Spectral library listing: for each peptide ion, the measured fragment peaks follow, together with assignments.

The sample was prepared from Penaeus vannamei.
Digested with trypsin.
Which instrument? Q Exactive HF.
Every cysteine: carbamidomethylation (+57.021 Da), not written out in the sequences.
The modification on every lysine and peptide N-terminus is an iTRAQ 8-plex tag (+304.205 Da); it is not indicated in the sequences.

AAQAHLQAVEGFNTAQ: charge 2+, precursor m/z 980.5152
<pre>
110.072	16.16 (imm(H))
130.050	10.82 (y1-NH3)
141.094	11.17
143.102	14.18
145.100	25.34
147.077	27.47 (y1)
147.110	11.22
175.119	11.41
201.183	34.08
203.184	13.77
216.098	18.52 (internal-NT)
218.114	15.00 (y2)
219.193	28.61
221.195	13.88
239.102	16.17
253.080	15.58
305.209	19.24
376.248	48.68 (b1)
392.225	27.86
418.294	14.28
447.286	23.36 (b2)
448.767	18.53
451.315	27.81
512.796	64.06
548.314	100.00 (b8++)
575.346	26.49 (b3)
583.852	16.22
597.849	36.84 (b9++)
646.382	33.89 (b4)
662.370	35.42 (b10++)
690.881	41.82 (b11++)
750.424	10.61
755.446	13.73 (a5)
783.442	44.09 (b5)
821.438	14.12 (b13++)
863.456	10.91
896.525	25.05 (b6)
1024.588	27.22 (b7)
1095.623	23.97 (b8)
1194.689	19.46 (b9)
</pre>
Confidence in the match: secure, 99%

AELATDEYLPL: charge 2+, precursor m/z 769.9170
<pre>
102.055	4.49 (imm(E))
110.072	4.31
136.076	23.60 (imm(Y))
141.093	3.28
143.099	3.88
145.099	5.21
156.077	3.73
159.091	6.70
175.119	4.52
183.149	10.14
188.111	2.55
201.183	8.69
203.184	2.82
211.144	6.66 (y2-H2O)
217.082	7.22 (internal-TD)
219.193	9.48
221.195	2.79
227.102	3.91
229.155	100.00 (y2)
245.077	3.07 (internal-DE)
253.079	5.97
284.124	3.87
305.208	5.14
376.247	8.45 (b1)
420.237	4.03
451.315	8.25
505.290	11.33 (b2)
618.375	11.49 (b3)
646.406	3.27
689.413	11.32 (b4)
759.494	2.57
760.496	3.26
790.463	4.26 (b5)
905.487	14.17 (b6)
933.274	4.27
1032.344	5.91
1034.532	25.95 (b7)
1169.598	4.95 (a8)
1197.594	15.30 (b8)
1310.672	3.57 (b9)
</pre>
Confidence in the match: secure, 99%

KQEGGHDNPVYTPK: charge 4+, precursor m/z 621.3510
<pre>
110.071	11.46 (imm(H))
136.075	7.46 (imm(Y))
139.086	6.98
143.101	6.68
145.098	9.55
149.116	5.95
169.133	14.98
175.119	7.07
201.182	20.87
205.190	6.41
219.192	27.56
221.193	6.41
223.200	6.84
231.150	5.82
274.687	20.67 (y2++)
305.207	11.65
323.217	8.56
386.213	7.42
404.274	11.52
451.315	30.32 (y1)
454.250	23.32 (b7+++)
477.257	6.68
482.932	17.74
486.262	7.01
486.590	15.10
491.930	13.68
492.264	100.00 (b8+++)
524.615	41.26 (b9+++)
542.630	8.23
548.374	51.86 (y2)
548.638	11.61
554.827	7.52 (b5++)
607.984	6.35
623.359	5.89 (b6++)
649.421	8.01 (y3)
680.873	15.15 (b7++)
729.382	9.28 (b8-NH3++)
737.893	43.90 (b8++)
785.335	7.09
812.479	16.98 (y4)
</pre>
Confidence in the match: secure, 99%